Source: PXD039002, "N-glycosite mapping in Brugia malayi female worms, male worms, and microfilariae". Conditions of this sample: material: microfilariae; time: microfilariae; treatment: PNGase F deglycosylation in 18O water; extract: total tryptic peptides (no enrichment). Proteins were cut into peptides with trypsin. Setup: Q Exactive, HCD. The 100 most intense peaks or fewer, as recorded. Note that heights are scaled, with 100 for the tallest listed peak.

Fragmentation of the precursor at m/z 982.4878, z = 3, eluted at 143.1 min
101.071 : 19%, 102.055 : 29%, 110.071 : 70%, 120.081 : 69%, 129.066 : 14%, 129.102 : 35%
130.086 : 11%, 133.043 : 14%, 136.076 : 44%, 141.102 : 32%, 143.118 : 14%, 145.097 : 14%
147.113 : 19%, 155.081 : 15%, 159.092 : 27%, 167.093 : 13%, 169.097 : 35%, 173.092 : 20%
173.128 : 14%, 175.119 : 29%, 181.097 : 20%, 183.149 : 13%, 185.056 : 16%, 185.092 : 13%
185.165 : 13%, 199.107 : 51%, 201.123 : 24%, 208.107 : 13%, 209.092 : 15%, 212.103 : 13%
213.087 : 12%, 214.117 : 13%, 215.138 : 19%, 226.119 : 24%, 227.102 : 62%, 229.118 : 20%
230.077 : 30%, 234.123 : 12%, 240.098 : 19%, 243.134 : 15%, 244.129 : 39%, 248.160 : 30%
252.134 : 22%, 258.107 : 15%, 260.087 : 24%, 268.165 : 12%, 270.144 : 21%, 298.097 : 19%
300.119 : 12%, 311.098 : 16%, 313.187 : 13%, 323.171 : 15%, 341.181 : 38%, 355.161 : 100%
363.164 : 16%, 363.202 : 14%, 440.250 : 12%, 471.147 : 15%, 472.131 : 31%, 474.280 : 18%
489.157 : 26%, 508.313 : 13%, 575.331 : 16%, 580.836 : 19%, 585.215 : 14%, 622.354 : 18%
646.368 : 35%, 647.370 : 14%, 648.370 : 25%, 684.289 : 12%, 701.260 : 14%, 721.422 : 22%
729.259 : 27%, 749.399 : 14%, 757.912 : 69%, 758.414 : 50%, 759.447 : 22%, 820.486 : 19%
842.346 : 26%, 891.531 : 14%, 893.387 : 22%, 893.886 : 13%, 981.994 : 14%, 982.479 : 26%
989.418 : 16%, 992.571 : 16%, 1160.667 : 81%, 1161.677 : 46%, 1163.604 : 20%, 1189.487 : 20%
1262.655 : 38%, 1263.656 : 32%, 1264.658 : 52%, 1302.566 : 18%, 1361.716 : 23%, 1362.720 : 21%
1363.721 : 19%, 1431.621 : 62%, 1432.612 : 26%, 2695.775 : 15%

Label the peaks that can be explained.
- internal-PEQ, 355.161
- y11, 1160.667
- imm. H, 110.071
- imm. F, 120.081
- y14++, 757.912
- b12, 1431.621
- y14++ isotope, 758.414
- y11 isotope, 1161.677
- internal-ATA, 244.129
- internal-PATA, 341.181
- y1-H2O, 129.102
- y2, 248.160
- imm. E, 102.055
- b6, 729.259
- b12 isotope, 1432.612
- precursor+++, 982.479
- b7, 842.346
- internal-ATA-H2O, 226.119
- internal-PAT-H2O, 252.134
- y6, 721.422
- b15++, 893.387
- internal-PAT, 270.144
- b10, 1189.487
- y1, 147.113
- imm. Q, 101.071
- y7, 820.486
- y11++, 580.836
- b11, 1302.566
- y5, 622.354
- b8, 989.418
- y9, 992.571
- y14-NH3++, 749.399
- y8, 891.531
- imm. C(cam), 133.043
- b15++ isotope, 893.886
- y4, 508.313
- internal-VVN, 313.187
- internal-PATAV, 440.250
- y1-NH3, 130.086

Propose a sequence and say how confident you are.
TDNTC[Carbamidomethyl]HIFAELEPEQPATAVVNFITK (0.99)

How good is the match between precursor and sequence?
The calculated m/z comes out at 982.4832, for an error of +4.7 ppm.

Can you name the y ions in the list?
y1, y2, y4, y5, y6, y7, y8, y9, y11 and y14.

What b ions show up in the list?
b6, b7, b8, b10, b11, b12 and b15.

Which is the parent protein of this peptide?
Tensin, putative (Bma-tns-1, A0A4E9FJH6), residues 1418 to 1443.